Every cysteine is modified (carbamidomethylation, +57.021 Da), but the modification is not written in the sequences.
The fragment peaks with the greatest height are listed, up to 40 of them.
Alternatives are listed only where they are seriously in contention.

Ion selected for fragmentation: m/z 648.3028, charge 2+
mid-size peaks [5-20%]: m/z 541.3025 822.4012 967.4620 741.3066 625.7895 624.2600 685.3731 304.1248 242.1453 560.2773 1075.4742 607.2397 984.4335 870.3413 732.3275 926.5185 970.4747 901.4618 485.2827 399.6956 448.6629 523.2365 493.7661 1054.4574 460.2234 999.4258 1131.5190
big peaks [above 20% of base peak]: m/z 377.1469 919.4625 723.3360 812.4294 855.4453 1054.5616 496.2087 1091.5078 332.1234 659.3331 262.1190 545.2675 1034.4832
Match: FNDPVVQADM(diox)K (85%)
Modifications: dioxidation on M10
Chemical formula: C55H86N14O20S
Error: +3.6 ppm
Matched intensity: 42%
Cleavages seen: 6 of 10
Protein: Heat shock 70 kDa protein 1-like (HSPA1L, P34931)
Protein's organism: Homo sapiens
Measured neutral mass: 1294.591 Da
Residues the ladder does not order: F1-N2, A8-K11
Assignments:
ion	m/z
b2	262.1190
y5-NH3 2+	304.1248
b3	377.1469
y4	496.2087
y5-NH3	607.2397
y5	624.2600
y6	723.3360
y7	822.4012
y8	919.4625
y9	1034.4832

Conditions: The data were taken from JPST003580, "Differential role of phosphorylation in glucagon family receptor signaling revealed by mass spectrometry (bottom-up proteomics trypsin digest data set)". Sample: Homo sapiens. Experimental condition: strain: FreeStyle 293-F; material: cells; treatment: biotinylated GCGR antagonist; dose: 1 µM; time: 10 min. Proteins were cut into peptides with trypsin.